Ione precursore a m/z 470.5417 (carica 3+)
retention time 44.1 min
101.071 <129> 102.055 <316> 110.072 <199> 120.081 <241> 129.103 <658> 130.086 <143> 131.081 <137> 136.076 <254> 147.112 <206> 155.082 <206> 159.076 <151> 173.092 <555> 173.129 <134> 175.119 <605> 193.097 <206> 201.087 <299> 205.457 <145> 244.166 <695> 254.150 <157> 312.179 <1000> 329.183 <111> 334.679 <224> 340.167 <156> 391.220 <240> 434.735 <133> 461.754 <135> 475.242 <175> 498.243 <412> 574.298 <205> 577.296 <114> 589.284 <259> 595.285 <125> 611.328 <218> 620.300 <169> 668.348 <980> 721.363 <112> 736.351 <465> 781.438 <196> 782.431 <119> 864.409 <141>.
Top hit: AEEDTQFNYHR
ID confidence: 99%
Modified residues: none; Explained intensity: 42%; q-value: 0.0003; Source protein: Structural maintenance of chromosomes protein 1A (SMC1A, Q14683); Location: 178-188; Protein's organism: Homo sapiens; Precursor neutral mass: 1408.603 Da; Order not shown by the fragments: A1-E2, E3-T5
Identified fragments:
- 101.071: imm(Q)
- 102.055: imm(E)
- 110.072: imm(H)
- 120.081: imm(F)
- 136.076: imm(Y)
- 173.092: a2
- 175.119: y1
- 201.087: b2
- 312.179: y2
- 475.242: y3
- 589.284: y4
- 736.351: y5
- 864.409: y6

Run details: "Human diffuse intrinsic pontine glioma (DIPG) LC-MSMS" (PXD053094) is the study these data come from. The sample under study is from Homo sapiens. Sample conditions: material: anti-Flag immunoprecipitate from whole-cell lysate; extract: Flag affinity pull-down, SDS-PAGE gel bands. The protease here was trypsin. The instrument in this experiment was Q Exactive HF; ions were fragmented by HCD.